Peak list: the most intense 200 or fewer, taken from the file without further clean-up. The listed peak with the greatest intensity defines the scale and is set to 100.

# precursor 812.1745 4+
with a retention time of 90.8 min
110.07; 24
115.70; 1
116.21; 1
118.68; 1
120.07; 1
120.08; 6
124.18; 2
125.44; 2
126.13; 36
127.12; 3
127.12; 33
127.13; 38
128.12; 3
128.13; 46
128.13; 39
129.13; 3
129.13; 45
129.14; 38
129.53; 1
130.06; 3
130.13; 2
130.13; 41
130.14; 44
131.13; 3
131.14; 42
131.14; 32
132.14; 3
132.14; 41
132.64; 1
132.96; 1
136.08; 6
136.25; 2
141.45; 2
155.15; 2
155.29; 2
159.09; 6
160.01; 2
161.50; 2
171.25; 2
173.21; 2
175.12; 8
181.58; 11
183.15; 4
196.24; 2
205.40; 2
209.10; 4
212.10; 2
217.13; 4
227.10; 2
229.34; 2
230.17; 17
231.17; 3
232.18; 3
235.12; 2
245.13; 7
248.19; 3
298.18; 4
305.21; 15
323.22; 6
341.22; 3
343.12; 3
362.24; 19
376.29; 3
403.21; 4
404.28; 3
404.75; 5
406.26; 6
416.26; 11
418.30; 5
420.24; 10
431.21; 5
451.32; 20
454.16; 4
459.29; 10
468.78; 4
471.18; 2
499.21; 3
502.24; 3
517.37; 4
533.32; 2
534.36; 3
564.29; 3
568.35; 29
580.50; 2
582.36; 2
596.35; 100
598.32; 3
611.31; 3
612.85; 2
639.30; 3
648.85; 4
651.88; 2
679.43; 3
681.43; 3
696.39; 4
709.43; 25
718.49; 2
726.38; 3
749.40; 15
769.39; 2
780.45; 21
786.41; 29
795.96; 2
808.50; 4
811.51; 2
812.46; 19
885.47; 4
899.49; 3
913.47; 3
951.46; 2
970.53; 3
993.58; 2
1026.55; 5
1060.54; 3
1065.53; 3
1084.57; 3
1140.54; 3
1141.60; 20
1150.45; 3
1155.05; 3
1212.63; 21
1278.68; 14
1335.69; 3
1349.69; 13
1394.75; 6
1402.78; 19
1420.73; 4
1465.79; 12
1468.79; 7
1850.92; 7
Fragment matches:
110.07,imm H
120.08,imm F
126.13,reporter
127.12,reporter
127.12,reporter
127.13,reporter
128.12,reporter
128.13,reporter
128.13,reporter
129.13,reporter
129.13,reporter
129.14,reporter
130.13,reporter
130.13,reporter
130.14,reporter
131.13,reporter
131.14,reporter
131.14,reporter
132.14,reporter
132.14,reporter
159.09,imm W
175.12,y1
209.10,internal-AH
217.13,internal-PF-CO
235.12,internal-PH
245.13,internal-PF
298.18,internal-TVP
305.21,cleaved tag
341.22,internal-LVQ
362.24,b1
404.75,b5++
416.26,y3
431.21,internal-PFW
459.29,b2
468.78,b6++
499.21,internal-PSADQ
502.24,internal-PFWA
568.35,a3
596.35,b3
598.32,b9++
639.30,internal-PFWAH
648.85,b10++
681.43,a4
709.43,b4
769.39,y7-NH3
786.41,y7
808.50,b5
899.49,y8
970.53,y9
1084.57,y10
1141.60,y11
1212.63,y12
1278.68,b10-H2O
1349.69,y13
1420.73,y14
1850.92,y17
Likeliest peptide: [+304.2071]-GPHLVQSDGTVPFWAHAGNAIPSADQIR
Confidence in the match: almost certain
PTMs: a TMTpro tag on the N-terminus
Elemental formula: C139[13C]7H222N40[15N]2O42
Precursor error: -0.4 ppm
Bond coverage: 19 of 27
From protein: Protein ERGIC-53 (Lman1, Q9D0F3)
Protein positions: 62-89
Species: Mus musculus
Precursor neutral mass: 3244.669 Da

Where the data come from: The sample was prepared from Mus musculus. Sample details: material: chondrocytes; extract: total protein (unenriched); fraction: 07. Enzyme used for proteolysis: trypsin. The measurements were made on Orbitrap Fusion Lumos.